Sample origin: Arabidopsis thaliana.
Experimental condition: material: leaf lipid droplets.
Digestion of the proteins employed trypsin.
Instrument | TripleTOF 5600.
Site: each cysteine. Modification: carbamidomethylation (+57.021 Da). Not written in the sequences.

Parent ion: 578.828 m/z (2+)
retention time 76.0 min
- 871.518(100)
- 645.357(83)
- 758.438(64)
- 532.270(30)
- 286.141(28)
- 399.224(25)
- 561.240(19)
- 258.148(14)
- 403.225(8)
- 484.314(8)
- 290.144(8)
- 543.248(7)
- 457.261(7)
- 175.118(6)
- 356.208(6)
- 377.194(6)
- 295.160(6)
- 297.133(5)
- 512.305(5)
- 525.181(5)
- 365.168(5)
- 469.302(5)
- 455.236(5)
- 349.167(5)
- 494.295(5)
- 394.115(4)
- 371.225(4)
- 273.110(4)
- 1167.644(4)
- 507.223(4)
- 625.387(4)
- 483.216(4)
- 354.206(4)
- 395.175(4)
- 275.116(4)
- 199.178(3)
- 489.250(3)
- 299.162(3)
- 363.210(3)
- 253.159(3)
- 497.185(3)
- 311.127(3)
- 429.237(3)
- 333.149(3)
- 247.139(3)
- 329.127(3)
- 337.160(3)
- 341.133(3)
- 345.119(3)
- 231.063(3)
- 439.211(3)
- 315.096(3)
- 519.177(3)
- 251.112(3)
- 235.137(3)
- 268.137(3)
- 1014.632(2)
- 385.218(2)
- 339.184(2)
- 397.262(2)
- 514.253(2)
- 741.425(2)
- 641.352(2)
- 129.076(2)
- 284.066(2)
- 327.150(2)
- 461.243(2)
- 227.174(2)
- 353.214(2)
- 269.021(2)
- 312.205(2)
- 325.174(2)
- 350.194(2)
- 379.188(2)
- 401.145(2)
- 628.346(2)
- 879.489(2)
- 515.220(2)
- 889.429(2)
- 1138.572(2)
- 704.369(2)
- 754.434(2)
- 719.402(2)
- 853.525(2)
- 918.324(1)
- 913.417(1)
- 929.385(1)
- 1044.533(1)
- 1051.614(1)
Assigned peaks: 175.118 [y1] | 199.178 [internal IL-CO] | 227.174 [internal IL] | 258.148 [a3] | 286.141 [b3] | 290.144 [y2] | 371.225 [a4] | 385.218 [y3-H2O] | 399.224 [b4] | 403.225 [y3] | 469.302 [internal LLLE] | 484.314 [a5] | 494.295 [b5-H2O] | 512.305 [b5] | 514.253 [y4-H2O] | 532.270 [y4] | 625.387 [b6] | 645.357 [y5] | 741.425 [y6-NH3] | 754.434 [b7] | 758.438 [y6] | 853.525 [y7-H2O] | 871.518 [y7]
Leading candidate: DGILLLELDR
Confidence in the match: possible, 50%
Competing matches: DGLLLLELDR - possible, 50%